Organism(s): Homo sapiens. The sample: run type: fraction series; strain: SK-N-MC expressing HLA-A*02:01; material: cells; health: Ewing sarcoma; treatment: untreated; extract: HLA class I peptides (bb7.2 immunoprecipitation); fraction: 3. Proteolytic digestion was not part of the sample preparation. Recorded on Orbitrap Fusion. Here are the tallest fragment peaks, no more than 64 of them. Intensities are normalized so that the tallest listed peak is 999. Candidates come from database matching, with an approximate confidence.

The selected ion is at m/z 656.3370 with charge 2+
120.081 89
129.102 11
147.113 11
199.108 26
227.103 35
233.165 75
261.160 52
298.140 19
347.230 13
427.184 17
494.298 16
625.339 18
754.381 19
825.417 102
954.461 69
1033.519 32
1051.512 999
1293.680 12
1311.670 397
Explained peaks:
y1: 147.113
y3: 347.230
y4: 494.298
y5: 625.339
y6: 754.381
y7: 825.417
y8: 954.461
y9: 1051.512
b2: 261.160
y1-H2O: 129.102
a2: 233.165
parent: 1311.670
int PE-CO: 199.108
int PE: 227.103
int PEA: 298.140
int PEAE: 427.184
immonium F: 120.081
Plausible peptides: {"FLPEAEMFSLK": "99%"}
Molecular formula: C62H94N12O17S
Calculated monoisotopic mass: 1310.6581 Da
Mass error: +1.1 ppm
Intensity explained: 98%
Bonds covered: 8 of 10
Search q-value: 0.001
From protein: High affinity cationic amino acid transporter 1 (SLC7A1, P30825)
Residues: 468-478
Species: Homo sapiens
Observed mass: 1310.659 Da